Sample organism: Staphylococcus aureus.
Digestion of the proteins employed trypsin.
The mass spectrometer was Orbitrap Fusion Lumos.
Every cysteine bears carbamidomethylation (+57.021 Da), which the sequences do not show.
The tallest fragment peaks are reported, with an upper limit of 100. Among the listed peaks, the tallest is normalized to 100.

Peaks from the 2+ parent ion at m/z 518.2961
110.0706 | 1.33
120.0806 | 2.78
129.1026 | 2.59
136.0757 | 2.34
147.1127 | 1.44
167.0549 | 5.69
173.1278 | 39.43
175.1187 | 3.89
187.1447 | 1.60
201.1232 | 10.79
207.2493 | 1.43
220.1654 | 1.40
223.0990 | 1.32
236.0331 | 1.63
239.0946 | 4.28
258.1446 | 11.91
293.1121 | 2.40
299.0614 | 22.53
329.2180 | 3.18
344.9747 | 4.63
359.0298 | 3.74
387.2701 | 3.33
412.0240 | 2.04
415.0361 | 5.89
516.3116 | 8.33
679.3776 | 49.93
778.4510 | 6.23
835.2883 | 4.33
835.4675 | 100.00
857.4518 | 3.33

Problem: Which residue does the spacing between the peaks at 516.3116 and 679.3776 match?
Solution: Peak-to-peak difference 163.0660; matches tyrosine (Y), residue mass 163.0633.

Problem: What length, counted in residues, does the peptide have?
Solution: Its length is 9 residues.

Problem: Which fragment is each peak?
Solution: 175.1187 [y1 +R]; 387.2701 [y3 +IV]; 516.3116 [y4 +E]; 679.3776 [y5 +Y]; 778.4510 [y6 +V]; 835.4675 [y7 +G]; 201.1232 [b2 +SL]; 258.1446 [b3 +G]; 173.1278 [a2]; 293.1121 [internal YE]; 136.0757 [imm Y]

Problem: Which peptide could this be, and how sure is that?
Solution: SLGVYEIVR, probability 99%

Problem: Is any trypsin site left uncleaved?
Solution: Missed cleavages: none.